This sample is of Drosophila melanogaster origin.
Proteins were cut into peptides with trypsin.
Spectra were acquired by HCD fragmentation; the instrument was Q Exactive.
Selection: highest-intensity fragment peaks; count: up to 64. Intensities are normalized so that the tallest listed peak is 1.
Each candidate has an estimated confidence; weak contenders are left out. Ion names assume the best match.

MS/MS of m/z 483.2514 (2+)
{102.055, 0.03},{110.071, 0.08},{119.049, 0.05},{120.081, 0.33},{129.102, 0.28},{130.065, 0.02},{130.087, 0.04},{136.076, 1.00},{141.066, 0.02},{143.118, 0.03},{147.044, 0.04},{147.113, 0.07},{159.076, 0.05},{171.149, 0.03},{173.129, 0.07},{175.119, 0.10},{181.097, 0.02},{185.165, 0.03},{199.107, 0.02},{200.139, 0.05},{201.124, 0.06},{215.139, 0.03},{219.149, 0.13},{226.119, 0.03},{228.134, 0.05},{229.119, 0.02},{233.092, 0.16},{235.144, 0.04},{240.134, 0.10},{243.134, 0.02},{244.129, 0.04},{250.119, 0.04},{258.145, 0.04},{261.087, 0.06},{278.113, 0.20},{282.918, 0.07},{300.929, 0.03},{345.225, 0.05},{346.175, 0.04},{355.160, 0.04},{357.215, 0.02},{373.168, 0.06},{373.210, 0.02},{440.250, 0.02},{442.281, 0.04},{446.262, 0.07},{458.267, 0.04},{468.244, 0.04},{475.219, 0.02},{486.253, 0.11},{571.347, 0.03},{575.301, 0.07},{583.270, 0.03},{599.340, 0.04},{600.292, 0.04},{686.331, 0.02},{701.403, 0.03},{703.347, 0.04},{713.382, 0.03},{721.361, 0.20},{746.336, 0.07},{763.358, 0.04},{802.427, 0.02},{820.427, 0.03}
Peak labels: 102.055 imm. E, 129.102 y(1)-H2O, 130.087 y(1)-NH3, 136.076 imm. Y, 147.113 y(1), 250.119 a(2), 258.145 y(2)-H2O, 261.087 b(2)-NH3, 278.113 b(2), 446.262 y(4), 575.301 y(5), 802.427 y(7)
Rank 1: YNLEIGEK (firm, 99%)
Modified residues: none; Elemental formula: C43H68N10O15; Monoisotopic mass: 964.4866 Da; Precursor error: +1.7 ppm; Intensity explained: 40%; Bonds covered: 5 of 7; Protein's organism: Drosophila melanogaster; Neutral mass: 964.488 Da